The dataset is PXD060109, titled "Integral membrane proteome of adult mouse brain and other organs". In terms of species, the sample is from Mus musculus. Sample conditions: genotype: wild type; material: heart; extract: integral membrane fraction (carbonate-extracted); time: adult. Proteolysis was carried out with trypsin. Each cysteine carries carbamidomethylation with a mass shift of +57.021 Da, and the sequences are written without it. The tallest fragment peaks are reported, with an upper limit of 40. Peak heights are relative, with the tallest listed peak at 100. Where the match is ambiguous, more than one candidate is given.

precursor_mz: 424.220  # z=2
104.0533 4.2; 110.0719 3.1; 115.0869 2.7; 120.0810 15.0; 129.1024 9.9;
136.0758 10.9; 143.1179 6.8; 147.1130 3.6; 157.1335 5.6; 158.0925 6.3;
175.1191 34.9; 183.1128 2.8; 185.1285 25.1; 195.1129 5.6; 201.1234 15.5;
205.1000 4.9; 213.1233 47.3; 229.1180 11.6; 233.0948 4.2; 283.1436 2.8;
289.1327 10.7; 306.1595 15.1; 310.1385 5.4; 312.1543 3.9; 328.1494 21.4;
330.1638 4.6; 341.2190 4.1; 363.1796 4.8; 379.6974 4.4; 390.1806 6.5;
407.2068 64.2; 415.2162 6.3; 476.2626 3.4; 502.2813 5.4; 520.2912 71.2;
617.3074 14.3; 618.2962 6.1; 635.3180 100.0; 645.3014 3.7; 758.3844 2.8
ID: [Formyl]-ALDLTMR
Est. probability: 80%
Precursor neutral mass: 846.425 Da
Fragment matches: 175.12 [y1], 306.16 [y2], 407.21 [y3], 520.29 [y4], 635.32 [y5], 213.12 [b2], 328.15 [b3], 158.09 [y1-NH3], 289.13 [y2-NH3], 390.18 [y3-NH3], 502.28 [y4-H2O], 617.31 [y5-H2O], 618.30 [y5-NH3], 195.11 [b2-H2O], 310.14 [b3-H2O], 185.13 [a2], 415.22 [precursor-H2O 2+], 201.12 [int(LD-CO)], 205.10 [int(TM-CO)], 229.12 [int(LD)], 233.09 [int(TM)], 312.15 [int(DLT-H2O)], 330.16 [int(DLT)], 104.05 [M immonium]